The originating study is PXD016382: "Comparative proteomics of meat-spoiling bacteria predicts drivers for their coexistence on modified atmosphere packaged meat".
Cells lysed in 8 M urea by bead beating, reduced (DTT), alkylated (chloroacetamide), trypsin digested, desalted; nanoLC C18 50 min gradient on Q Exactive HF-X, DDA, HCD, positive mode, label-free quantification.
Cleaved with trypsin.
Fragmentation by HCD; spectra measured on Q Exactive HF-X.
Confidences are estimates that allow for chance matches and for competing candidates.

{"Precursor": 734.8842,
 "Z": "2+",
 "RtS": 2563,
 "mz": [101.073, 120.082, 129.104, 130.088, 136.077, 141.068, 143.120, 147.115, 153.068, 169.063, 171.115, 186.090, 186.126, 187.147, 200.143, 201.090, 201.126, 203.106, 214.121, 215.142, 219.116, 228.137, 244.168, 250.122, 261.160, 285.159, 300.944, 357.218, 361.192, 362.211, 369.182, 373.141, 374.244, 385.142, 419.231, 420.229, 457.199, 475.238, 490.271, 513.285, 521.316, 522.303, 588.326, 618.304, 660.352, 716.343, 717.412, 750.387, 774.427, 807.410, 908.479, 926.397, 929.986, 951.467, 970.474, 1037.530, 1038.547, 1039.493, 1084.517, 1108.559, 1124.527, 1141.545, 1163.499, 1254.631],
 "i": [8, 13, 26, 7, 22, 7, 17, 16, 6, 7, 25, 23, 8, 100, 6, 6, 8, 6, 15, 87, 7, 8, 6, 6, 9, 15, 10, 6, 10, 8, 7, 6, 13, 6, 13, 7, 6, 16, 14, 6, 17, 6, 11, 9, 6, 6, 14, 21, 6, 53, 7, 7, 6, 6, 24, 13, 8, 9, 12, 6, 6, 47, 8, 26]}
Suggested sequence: TIIGNYGPYAGTNK
ID confidence: 0.99
PTMs: none; Molecular formula: C66H101N17O21; Calculated monoisotopic mass: 1467.7358 Da; Mass error: +12.3 ppm; Explained intensity: 59%; Backbone bonds with an ion: 11 of 13; Measured neutral mass: 1467.754 Da; Residues whose order the peaks leave open: T1-I2, P8-Y9
Explained peaks: 147.115 -> y1, 261.160 -> y2, 362.211 -> y3, 419.231 -> y4, 490.271 -> y5, 750.387 -> y7, 807.410 -> y8, 970.474 -> y9, 1084.517 -> y10, 1141.545 -> y11, 1254.631 -> y12, 215.142 -> b2, 129.104 -> y1-H2O, 130.088 -> y1-NH3, 1124.527 -> y11-NH3, 187.147 -> a2, 143.120 -> IG-CO internal, 171.115 -> IG internal, 285.159 -> IGN internal, 136.077 -> Y immonium